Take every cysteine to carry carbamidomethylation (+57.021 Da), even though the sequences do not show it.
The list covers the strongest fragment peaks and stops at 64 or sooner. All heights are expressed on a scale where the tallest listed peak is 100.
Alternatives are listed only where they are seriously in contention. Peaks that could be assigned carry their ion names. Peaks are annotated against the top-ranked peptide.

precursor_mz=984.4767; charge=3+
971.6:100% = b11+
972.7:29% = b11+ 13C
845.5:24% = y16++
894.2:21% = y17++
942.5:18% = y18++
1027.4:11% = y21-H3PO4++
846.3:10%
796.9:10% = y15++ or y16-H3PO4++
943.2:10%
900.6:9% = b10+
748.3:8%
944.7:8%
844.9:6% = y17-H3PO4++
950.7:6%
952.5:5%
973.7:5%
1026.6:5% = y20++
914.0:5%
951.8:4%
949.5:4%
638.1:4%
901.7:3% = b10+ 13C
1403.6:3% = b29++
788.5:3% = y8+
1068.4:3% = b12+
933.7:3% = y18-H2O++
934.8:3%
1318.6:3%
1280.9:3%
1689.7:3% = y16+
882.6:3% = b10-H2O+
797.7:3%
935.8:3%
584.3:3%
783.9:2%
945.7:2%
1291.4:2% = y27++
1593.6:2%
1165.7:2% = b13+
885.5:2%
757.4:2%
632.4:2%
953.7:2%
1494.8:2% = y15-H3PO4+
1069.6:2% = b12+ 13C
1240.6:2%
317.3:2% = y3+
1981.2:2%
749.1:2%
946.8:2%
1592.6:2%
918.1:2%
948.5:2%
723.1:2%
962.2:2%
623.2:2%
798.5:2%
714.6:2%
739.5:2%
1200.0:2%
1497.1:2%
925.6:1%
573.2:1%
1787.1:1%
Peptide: RVDAGGASSVAPPPPPPTNVES[Phospho]GGEEVAVK 75%; RVDAGGASSVAPPPPPPT[Phospho]NVESGGEEVAVK 25%

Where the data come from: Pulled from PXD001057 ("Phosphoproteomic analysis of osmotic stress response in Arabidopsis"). Material from Arabidopsis thaliana was analysed. The study identifies Arabidopsis proteins whose phosphorylation changes quickly after hyperosmotic stress (5 min of 0.3 M mannitol). Discovery runs used reciprocal 15N metabolic labeling, each run mixing a treated and a control sample. SCX fractions of the soluble fraction were TiO2-enriched and analysed on an LTQ Orbitrap; targeted SRM validation was done separately. Acquisition instrument: LTQ Orbitrap. The fragment scans are low resolution (about ±0.5 m/z).